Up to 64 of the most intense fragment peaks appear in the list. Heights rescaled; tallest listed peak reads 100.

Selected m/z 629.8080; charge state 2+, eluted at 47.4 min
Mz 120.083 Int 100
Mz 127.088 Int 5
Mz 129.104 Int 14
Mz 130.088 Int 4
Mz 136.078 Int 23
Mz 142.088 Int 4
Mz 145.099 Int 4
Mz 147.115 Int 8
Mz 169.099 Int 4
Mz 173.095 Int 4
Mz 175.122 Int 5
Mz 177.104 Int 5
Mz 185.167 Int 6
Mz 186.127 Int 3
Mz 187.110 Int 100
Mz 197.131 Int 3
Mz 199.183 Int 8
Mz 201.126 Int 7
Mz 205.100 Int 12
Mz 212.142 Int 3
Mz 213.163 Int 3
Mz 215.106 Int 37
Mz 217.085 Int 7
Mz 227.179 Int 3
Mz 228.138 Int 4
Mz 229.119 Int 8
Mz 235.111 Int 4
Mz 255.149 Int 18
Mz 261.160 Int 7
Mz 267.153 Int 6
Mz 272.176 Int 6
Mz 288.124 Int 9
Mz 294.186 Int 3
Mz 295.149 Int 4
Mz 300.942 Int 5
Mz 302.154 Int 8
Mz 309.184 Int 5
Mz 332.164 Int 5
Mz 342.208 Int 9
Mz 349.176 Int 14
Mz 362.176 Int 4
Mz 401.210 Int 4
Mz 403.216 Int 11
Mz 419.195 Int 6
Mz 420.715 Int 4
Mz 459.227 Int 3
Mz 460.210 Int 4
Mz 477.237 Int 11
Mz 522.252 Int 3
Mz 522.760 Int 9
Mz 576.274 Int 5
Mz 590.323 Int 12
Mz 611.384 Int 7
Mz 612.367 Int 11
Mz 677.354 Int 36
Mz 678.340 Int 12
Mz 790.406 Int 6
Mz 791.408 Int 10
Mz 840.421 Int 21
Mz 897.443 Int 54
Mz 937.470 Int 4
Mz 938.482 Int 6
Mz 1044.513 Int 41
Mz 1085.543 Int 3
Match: DVFGYSLQSDK
Match confidence: very strong, 99%
Competing matches: nothing close
Modifications: none
Calculated monoisotopic mass: 1257.5877 Da
Precursor error: +10.9 ppm
Backbone bonds with an ion: 8 of 10
Taxon: Carnobacterium divergens
Observed mass: 1257.601 Da
Stretches of unproven order: D1-V2, S9-D10
Peak labels: 147.115: y1; 349.176: y3; 477.237: y4; 590.323: y5; 677.354: y6; 840.421: y7; 420.715: y7++; 897.443: y8; 1044.513: y9; 522.760: y9++; 215.106: b2; 362.176: b3; 419.195: b4; 129.104: y1-H2O; 130.088: y1-NH3; 459.227: y4-H2O; 460.210: y4-NH3; 187.110: a2; 177.104: int. FG-CO; 201.126: int. SL; 205.100: int. FG; 120.083: imm(F); 136.078: imm(Y)

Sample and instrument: Sample conditions: material: bacterial cells; medium: meat simulation medium; time: exponential growth phase. Digestion was done with trypsin. Which instrument and fragmentation? Q Exactive HF-X and HCD.